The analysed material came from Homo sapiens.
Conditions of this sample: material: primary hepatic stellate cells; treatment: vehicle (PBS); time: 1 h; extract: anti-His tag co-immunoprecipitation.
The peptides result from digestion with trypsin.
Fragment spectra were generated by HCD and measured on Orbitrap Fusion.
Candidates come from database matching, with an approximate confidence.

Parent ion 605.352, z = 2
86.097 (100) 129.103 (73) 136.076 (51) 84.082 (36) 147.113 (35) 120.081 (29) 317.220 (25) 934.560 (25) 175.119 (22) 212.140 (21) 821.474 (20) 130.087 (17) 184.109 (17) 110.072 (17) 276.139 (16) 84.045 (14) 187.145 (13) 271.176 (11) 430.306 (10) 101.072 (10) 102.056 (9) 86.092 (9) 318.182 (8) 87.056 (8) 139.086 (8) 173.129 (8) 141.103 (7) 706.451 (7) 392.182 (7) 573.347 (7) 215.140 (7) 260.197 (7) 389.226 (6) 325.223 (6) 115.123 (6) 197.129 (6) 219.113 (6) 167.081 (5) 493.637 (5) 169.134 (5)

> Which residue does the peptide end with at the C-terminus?
Lysine, written K.

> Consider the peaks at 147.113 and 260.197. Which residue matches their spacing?
Between the peaks lies a gap of 113.084, matching leucine or isoleucine (L/I), for which the residue mass is 113.084.

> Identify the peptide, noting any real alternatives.
1) M[+15.9949]KLDYILGLK: 0.99

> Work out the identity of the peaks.
| m/z | ion |
|---|---|
| 86.097 | immonium L/I |
| 129.103 | y1-H2O |
| 136.076 | immonium Y |
| 84.082 | immonium K-NH3 |
| 147.113 | y1 |
| 317.220 | y3 |
| 934.560 | y8 |
| 212.140 | b2-CH4SO |
| 821.474 | y7 |
| 130.087 | y1-NH3 |
| 276.139 | b2 |
| 430.306 | y4 |
| 706.451 | y6 |
| 392.182 | int(LDY) |
| 260.197 | y2 |
| 389.226 | b3 |
| 325.223 | b3-CH4SO |

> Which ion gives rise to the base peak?
m/z 86.097 represents immonium L/I, namely the immonium ion of leucine or isoleucine.